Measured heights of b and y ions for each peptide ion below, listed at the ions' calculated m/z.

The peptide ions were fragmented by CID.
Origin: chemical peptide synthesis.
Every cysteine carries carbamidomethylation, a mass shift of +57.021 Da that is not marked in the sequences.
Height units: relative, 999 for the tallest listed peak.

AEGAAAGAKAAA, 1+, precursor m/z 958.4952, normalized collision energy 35
471.22 20 b6+
727.37 240 b9+
758.42 20 y10+
798.41 599 b10+
869.45 999 b11+
887.46 30 y11+

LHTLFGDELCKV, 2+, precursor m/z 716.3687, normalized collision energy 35
246.18 94 y2+
251.15 468 b2+
352.20 94 b3+
406.21 62 y3+
410.70 31 y7++
465.28 62 b4+
484.23 62 y8++
513.77 62 b9++
519.30 94 y4+
591.30 31 y10++
593.78 62 b10++
612.35 250 b5+
648.34 312 y5+
657.83 718 b11++
659.83 593 y11++
669.37 125 b6+
763.37 62 y6+
784.40 156 b7+
820.39 437 y7+
913.44 125 b8+
967.46 562 y8+
1026.53 250 b9+
1080.54 375 y9+
1181.59 999 y10+
1186.56 375 b10+

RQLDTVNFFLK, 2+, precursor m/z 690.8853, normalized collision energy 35
260.20 280 y2+
285.17 10 b2+
307.67 10 b5++
334.69 20 y5++
357.20 60 b6++
384.23 30 y6++
398.25 60 b3+
407.27 210 y3+
414.22 80 b7++
487.76 549 b8++
492.26 20 y8++
513.28 849 b4+
548.81 30 y9++
554.33 200 y4+
561.29 160 b9++
612.83 60 y10++
614.33 130 b5+
617.83 90 b10++
668.38 480 y5+
713.39 260 b6+
767.45 60 y6+
827.44 679 b7+
868.49 589 y7+
974.51 749 b8+
983.52 40 y8+
1096.60 30 y9+
1121.57 999 b9+
1224.66 70 y10+
1234.66 749 b10+

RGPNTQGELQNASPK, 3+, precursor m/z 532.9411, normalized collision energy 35
244.17 270 y2+
263.64 70 b5++
322.67 30 y6++
327.67 80 b6++
331.20 539 y3+
356.18 50 b7++
379.21 170 y7++
402.23 110 y4+
420.70 160 b8++
425.23 70 b4+
443.74 60 y8++
472.25 170 y9++
477.24 400 b9++
516.28 300 y5+
526.27 170 b5+
541.27 50 b10++
586.80 30 y11++
598.29 170 b11++
633.81 999 b12++
644.34 460 y6+
654.33 180 b6+
677.33 759 b13++
692.35 20 y13++
711.35 50 b7+
725.86 60 b14++
757.42 290 y7+
840.40 150 b8+
886.46 50 y8+
943.48 210 y9+
953.48 30 b9+

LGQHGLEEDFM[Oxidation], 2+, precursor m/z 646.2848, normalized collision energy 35
313.12 500 y2+
428.15 180 y3+
436.23 80 b4+
490.23 130 b9++
493.25 60 b5+
557.19 170 y4+
561.23 40 y9++
563.76 210 b10++
589.74 50 y10++
606.34 360 b6+
686.23 110 y5+
735.38 549 b7+
799.32 20 y6+
856.34 80 y7+
864.42 529 b8+
979.45 699 b9+
993.40 40 y8+
1126.52 999 b10+

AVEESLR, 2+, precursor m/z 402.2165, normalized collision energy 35
171.11 300 b2+
175.12 40 y1+
288.20 20 y2+
300.16 60 b3+
317.16 120 y5++
366.70 40 y6++
375.24 70 y3+
429.20 30 b4+
504.28 180 y4+
633.32 999 y5+

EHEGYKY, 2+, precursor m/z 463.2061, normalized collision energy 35
182.08 999 y1+
227.09 10 b4++
265.63 20 y4++
267.11 330 b2+
310.18 420 y2+
330.16 60 y5++
372.67 789 b6++
396.15 260 b3+
398.68 370 y6++
473.24 70 y3+
530.26 629 y4+
616.24 340 b5+
659.30 779 y5+
744.33 609 b6+
796.36 20 y6+

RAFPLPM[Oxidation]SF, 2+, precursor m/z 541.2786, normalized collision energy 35
166.09 30 y1+
228.15 20 b2+
253.12 100 y2+
375.21 250 b3+
415.22 40 b7++
458.74 140 b8++
497.21 869 y4+
585.35 999 b5+
682.40 10 b6+
707.34 220 y6+
829.44 180 b7+
854.41 20 y7+
916.47 60 b8+